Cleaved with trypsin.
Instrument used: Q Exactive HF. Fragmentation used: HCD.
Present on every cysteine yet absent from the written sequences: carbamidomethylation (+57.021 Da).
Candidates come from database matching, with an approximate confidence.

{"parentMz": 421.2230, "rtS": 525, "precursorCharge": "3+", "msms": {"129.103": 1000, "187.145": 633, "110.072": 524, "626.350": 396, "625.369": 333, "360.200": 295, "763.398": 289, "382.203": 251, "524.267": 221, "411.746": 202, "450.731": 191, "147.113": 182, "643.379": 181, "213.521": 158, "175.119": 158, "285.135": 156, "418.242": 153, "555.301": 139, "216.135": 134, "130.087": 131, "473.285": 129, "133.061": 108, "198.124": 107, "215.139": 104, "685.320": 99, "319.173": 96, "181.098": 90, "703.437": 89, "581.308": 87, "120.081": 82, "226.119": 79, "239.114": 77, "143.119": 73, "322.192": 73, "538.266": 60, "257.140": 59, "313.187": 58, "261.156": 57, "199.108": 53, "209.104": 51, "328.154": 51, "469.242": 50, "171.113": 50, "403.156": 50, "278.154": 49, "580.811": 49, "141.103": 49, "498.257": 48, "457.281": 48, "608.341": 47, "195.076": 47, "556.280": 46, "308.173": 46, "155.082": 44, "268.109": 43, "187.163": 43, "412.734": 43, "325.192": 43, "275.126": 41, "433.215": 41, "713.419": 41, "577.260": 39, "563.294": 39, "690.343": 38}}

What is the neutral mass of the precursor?
Neutral mass = 3 × (m/z − 1.00728) = 1260.647 Da.

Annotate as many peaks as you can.
175.12: y1 +R | 319.17: y3 +SG | 418.24: y4 +V | 555.30: y5 +H | 278.15: y5^2 | 763.40: y7 +HA | 382.20: y7^2 | 450.73: y8^2 +H | 524.27: y9^2 +F | 580.81: y10^2 +L | 215.14: b2 +TL | 187.15: a2 | 308.17: internal AHV | 110.07: immonium H | 120.08: immonium F

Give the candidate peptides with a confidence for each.
TLFHHAHVSGR, probability 0.99

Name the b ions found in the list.
b2.